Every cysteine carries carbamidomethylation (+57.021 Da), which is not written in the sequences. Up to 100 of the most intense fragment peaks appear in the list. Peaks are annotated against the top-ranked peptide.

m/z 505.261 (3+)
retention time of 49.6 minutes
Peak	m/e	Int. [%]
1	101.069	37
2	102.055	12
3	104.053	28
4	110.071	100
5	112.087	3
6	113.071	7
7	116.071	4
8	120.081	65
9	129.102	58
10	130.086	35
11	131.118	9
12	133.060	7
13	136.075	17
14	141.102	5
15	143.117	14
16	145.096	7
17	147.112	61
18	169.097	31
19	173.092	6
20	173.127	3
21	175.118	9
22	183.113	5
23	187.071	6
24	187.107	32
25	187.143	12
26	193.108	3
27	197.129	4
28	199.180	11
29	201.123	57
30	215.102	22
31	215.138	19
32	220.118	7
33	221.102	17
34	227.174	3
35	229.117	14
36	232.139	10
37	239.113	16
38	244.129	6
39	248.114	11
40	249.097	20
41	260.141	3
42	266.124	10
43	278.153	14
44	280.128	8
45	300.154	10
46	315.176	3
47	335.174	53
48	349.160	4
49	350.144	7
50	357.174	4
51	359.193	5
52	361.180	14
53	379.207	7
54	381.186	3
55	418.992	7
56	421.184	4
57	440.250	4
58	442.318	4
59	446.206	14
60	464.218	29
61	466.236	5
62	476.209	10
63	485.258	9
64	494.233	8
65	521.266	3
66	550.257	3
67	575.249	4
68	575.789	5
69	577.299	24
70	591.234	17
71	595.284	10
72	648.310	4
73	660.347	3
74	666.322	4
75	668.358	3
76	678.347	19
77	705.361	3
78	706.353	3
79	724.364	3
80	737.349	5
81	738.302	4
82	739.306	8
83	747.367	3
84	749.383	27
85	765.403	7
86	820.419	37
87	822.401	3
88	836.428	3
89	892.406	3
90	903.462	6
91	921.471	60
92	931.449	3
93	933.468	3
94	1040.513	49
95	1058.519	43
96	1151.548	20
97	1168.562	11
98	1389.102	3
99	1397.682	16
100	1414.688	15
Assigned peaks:
* 110.071 = H immonium
* 147.112 = y1+
* 921.471 = y9+
* 129.102 = y1-H2O+
* 201.123 = DI-CO internal
* 335.174 = y3+
* 1040.513 = y10-H2O+
* 1058.519 = y10+
* 820.419 = y8+
* 130.086 = y1-NH3+
* 187.107 = a2+
* 464.218 = y4+
* 104.053 = M immonium
* 749.383 = y7+
* 577.299 = y5+
* 215.102 = b2+
* 678.347 = y6+
* 215.138 = TL internal
* 221.102 = HT-H2O internal
* 1397.682 = y13-NH3+
* 239.113 = HT internal
* 1414.688 = y13+
* 446.206 = y4-H2O+
* 278.153 = y2+
* 229.117 = DI internal
* 102.055 = E immonium
* 187.143 = TL-CO internal
* 1168.562 = y11-H2O+
* 300.154 = LEG internal
* 266.124 = QH internal
* 494.233 = DIQH internal
* 379.207 = IQH internal
* 145.096 = TA-CO internal
* 903.462 = y9-H2O+
* 187.071 = EG internal
* 173.092 = TA internal
* 244.129 = TAA internal
* 197.129 = TL-H2O internal
* 357.174 = DIQ internal
* 836.428 = b8+
* 660.347 = y6-H2O+
* 747.367 = b7-H2O+
* 381.186 = HTAA internal
* 260.141 = y2-H2O+
Proposed peptides:
#1 VDIQHTAATLEGMK (99%)
PTMs: none | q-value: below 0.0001 | Source protein: Fluoroacetyl-CoA-specific thioesterase-like domain-containing protein (HMPREF9195_01509, A0AA87NPW9) | Location: 62-75 | Precursor neutral mass: 1512.761 Da | Stretches of unproven order: I3-Q4

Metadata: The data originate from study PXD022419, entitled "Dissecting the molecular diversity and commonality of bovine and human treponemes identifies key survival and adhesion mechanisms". Conditions of this sample: material: cell pellet. Digest: trypsin. Run on Q Exactive.